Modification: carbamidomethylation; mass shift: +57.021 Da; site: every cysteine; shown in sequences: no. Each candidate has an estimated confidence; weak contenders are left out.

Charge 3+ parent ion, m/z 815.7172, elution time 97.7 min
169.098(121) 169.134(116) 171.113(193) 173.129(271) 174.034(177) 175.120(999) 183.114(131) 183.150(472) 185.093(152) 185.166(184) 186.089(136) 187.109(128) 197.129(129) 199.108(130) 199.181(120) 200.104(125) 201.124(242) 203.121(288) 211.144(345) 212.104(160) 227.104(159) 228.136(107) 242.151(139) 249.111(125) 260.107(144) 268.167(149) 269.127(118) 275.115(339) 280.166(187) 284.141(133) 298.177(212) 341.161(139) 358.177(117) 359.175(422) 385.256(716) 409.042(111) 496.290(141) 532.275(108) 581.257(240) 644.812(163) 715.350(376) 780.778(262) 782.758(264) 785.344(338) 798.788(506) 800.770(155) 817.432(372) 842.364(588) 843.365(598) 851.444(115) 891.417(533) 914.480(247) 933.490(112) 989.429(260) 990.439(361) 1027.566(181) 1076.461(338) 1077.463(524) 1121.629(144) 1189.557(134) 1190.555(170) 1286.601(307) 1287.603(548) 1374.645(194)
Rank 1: VMQIGDASAAQSPLSFGGFGSMMR
Probability: 0.90
Calculated mass: 2444.1287 Da | Precursor error: +0.4 ppm | Bonds covered: 10 of 23 | Protein match: Uncharacterized protein (CHLRE_04g221550v5, A0A2K3DUD0) | Position in protein: 455-478 | Observed mass: 2444.130 Da | Order not shown by the fragments: V1-Q3, I4-A7, S8-S12, G18-F19, G20-M23
Ions assigned: y1 (175.120), a2 (203.121), int SPL-H2O (280.166), int SPL (298.177), b3-H2O (341.161), b3 (359.175), y5 (581.257), b7 (715.350), y7 (785.344), y8 (842.364), y8 isotope (843.365), y9 (989.429), y10 (1076.461), y11 (1189.557), y11 isotope (1190.555), y12 (1286.601)

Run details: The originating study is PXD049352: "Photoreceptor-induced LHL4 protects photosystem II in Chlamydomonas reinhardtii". Organism(s): Chlamydomonas reinhardtii. The enzyme used for digestion was trypsin. The data come from Orbitrap Exploris 480.